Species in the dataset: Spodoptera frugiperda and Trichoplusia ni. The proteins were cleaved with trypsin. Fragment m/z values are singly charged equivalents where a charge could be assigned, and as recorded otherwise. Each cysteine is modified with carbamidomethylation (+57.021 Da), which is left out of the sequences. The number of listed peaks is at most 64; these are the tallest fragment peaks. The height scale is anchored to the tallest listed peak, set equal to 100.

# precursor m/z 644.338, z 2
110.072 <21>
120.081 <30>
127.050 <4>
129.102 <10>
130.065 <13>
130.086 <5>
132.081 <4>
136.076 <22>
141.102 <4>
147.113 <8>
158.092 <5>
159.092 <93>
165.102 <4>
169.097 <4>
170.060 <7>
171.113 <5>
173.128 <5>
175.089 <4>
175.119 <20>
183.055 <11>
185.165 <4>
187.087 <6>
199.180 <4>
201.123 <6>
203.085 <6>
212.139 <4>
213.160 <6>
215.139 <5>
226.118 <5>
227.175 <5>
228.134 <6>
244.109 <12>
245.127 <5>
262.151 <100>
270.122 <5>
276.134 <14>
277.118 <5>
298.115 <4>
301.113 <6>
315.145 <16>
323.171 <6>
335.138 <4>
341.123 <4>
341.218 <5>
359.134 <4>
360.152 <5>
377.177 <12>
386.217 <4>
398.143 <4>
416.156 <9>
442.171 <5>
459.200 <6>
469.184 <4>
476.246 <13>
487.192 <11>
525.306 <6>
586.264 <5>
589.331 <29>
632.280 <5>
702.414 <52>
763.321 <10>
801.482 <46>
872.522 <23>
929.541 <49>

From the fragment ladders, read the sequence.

A neutral mass of 1286.661 Da follows from the precursor at m/z 644.338 with charge 2+.

y series from the C-terminal end, starting value H2O + H+ (19.018):
y1 175.119: +156.101 = R
y2 262.151: +87.032 = S
y3 377.177: +115.026 = D
y4 476.246: +99.069 = V
y5 589.331: +113.085 = L/I
y6 702.414: +113.083 = L/I
y7 801.482: +99.068 = V
y8 872.522: +71.040 = A
y9 929.541: +57.019 = G
Step from the last y ion to MH+: 358.13 = a stretch that the mass alone does not identify

b ladder, read from the N-terminal end, beginning with a proton (1.007):
b 359.134: +358.127 = a stretch that the mass alone does not identify
b 416.156: +57.022 = G
b 487.192: +71.036 = A
b 586.264: +99.072 = V

These steps get as far as <gap 358.127>GAVLLVDSR, leaving the gaps open. Read L as L or I.

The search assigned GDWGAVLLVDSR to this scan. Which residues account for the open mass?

358.127 Da is GDW, whose residues add up to 358.128.
Peptide mass: 1286.662 Da (calculated).

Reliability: high
Ions assigned: y2 at 262.151, Imm-W at 159.092, y6 at 702.414, y9 at 929.541, y7 at 801.482, y5 at 589.331, y8 at 872.522, y1 at 175.119, int WGA at 315.145, y4 at 476.246, int WG at 244.109, y3 at 377.177, b5 at 487.192, b4 at 416.156, int GAV at 228.134, a5 at 459.200, int VL at 213.160, y2-NH3 at 245.127, int AV at 171.113, y1-NH3 at 158.092, int LL at 227.175, int GAVL at 341.218, b6 at 586.264, y3-NH3 at 360.152, b4-H2O at 398.143, b3-H2O at 341.123, int LL-CO at 199.180, int VL-CO at 185.165, b3 at 359.134, b5-H2O at 469.184